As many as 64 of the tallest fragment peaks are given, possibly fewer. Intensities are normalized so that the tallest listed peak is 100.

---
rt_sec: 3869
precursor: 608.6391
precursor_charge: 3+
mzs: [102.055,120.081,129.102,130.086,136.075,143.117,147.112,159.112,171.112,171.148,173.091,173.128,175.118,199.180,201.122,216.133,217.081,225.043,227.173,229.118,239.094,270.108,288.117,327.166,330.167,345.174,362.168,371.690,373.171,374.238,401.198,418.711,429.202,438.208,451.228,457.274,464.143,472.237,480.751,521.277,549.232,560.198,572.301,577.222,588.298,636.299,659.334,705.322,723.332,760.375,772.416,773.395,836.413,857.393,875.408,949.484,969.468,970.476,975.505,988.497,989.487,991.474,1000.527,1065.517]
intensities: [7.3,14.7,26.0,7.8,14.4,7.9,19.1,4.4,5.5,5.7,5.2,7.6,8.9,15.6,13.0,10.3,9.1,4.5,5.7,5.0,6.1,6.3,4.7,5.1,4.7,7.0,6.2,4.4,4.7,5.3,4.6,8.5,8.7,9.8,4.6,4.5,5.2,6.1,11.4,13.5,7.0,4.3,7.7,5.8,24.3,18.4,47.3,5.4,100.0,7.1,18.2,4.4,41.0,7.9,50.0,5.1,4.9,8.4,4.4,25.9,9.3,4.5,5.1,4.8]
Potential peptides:
#1 SKESGVATDLLSDM(+15.99)NIK, probability 99%
Modifications: oxidation on M14; Elemental formula: C75H130N20O30S; Mass error: -1.5 ppm; Intensity explained: 83%; Bond coverage: 12 of 16; Measured neutral mass: 1822.895 Da; Residues the ladder does not order: S1-K2, S4-V6, N15-I16
Peaks accounted for: {"Imm-E": 102.06, "y1-18": 129.10, "y1-17": 130.09, "int. VA-28": 143.12, "y1": 147.11, "int. VA": 171.11, "b3^2": 173.09, "int. LS-28": 173.13, "int. LL-28": 199.18, "int. LS": 201.12, "b2": 216.13, "int. ES": 217.08, "int. LL": 227.17, "int. DL": 229.12, "int. ATD-18": 270.11, "int. ATD": 288.12, "b3-18": 327.17, "b7^2": 330.17, "b3": 345.17, "y6^2": 362.17, "b8-18^2": 371.69, "int. ESGV": 373.17, "y3": 374.24, "int. ATDL": 401.20, "y7^2": 418.71, "b9-18^2": 429.20, "b9^2": 438.21, "y4-64": 457.27, "int. SDM(+15.99)N": 464.14, "y4": 521.28, "y5-64": 572.30, "b6": 588.30, "y5": 636.30, "b7": 659.33, "y6-18": 705.32, "y6": 723.33, "b8": 760.38, "y7-64": 772.42, "y7": 836.41, "b9-18": 857.39, "b9": 875.41, "y8": 949.48, "b10-18": 970.48, "b10": 988.50, "y9-64": 1000.53}

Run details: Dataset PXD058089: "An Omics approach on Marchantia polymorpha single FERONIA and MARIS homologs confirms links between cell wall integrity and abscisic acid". The sample comes from Marchantia polymorpha. The sample: run type: fraction series; material: thallus with rhizoids; pooled conditions: Tak-1, Tak-2, Mpfer-1, Mpmri-1; extract: strong cation exchange fractionation; fraction: SCX fraction 7. Digestion of the proteins employed trypsin. Fragmentation by HCD; spectra measured on Q Exactive Plus.